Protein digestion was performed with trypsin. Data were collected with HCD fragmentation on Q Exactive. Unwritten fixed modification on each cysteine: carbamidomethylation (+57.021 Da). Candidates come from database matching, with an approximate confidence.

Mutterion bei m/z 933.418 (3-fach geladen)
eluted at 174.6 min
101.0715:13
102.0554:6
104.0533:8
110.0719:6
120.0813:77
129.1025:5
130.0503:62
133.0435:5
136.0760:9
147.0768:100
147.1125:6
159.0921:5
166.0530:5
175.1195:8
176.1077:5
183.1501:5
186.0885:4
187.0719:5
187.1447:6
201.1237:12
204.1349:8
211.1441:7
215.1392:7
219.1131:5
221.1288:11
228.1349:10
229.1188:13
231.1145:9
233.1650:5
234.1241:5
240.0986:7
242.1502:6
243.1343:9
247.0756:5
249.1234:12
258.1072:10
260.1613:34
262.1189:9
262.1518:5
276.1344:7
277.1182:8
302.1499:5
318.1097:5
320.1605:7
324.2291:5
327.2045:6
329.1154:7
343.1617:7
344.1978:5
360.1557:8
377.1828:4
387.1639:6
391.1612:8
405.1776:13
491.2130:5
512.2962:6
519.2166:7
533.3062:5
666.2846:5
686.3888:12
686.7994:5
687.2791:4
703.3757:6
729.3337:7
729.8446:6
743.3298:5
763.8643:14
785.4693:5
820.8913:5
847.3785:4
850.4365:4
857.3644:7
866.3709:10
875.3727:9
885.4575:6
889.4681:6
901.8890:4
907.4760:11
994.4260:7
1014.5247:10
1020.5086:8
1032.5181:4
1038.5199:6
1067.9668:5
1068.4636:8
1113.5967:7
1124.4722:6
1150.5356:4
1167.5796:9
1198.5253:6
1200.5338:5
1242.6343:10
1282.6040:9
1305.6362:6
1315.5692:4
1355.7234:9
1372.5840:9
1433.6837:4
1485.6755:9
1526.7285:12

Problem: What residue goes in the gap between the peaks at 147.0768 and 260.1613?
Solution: The gap comes to 113.0845. The residue that fits is leucine or isoleucine (L/I), residue mass 113.0841.

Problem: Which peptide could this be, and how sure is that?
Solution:
#1 FTLDCTHPVEDGIMDAANFEQFLQ 99%

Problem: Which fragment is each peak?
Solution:
  147.0768 y_1
  260.1613 y_2
  249.1234 b_2
  875.3727 b_7
  1200.5338 b_10
  1315.5692 b_11
  1372.5840 b_12
  686.7994 b_12++
  1485.6755 b_13
  743.3298 b_13++
  866.3709 b_15++
  901.8890 b_16++
  994.4260 b_18++
  1067.9668 b_19++
  130.0503 y_1-NH3
  242.1502 y_2-H2O
  243.1343 y_2-NH3
  231.1145 b_2-H2O
  344.1978 b_3-H2O
  857.3644 b_7-H2O
  221.1288 a_2
  847.3785 a_7
  186.0885 int. AN
  187.0719 int. DA
  187.1447 int. TL-CO
  201.1237 int. LD-CO
  215.1392 int. TL
  229.1188 int. LD
  234.1241 int. NF-CO
  240.0986 int. EQ-H2O
  247.0756 int. MD
  258.1072 int. EQ
  262.1189 int. NF
  276.1344 int. QF
  277.1182 int. FE
  318.1097 int. MDA
  387.1639 int. FEQ-H2O
  391.1612 int. NFE
  405.1776 int. FEQ
  519.2166 int. NFEQ
  101.0715 immonium Q
  102.0554 immonium E
  104.0533 immonium M
  110.0719 immonium H
  120.0813 immonium F
  133.0435 immonium C(cam)
  1068.4636 b_19++ 13C

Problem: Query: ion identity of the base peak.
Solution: m/z 147.0768 is due to y_1, that is, the last residue (Q), charge 1+.

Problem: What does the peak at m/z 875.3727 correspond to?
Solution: Assignment for m/z 875.3727: b_7, i.e. the first 7 residues (FTLDCTH), charge 1+.

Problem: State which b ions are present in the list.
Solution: b2, b7, b10, b11, b12, b13, b15, b16, b18 and b19.

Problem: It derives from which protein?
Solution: Large ribosomal subunit protein eL22 (RPL22, Q98TF8, Gallus gallus), residues 21 to 44 (other genes whose proteins hold it: 8).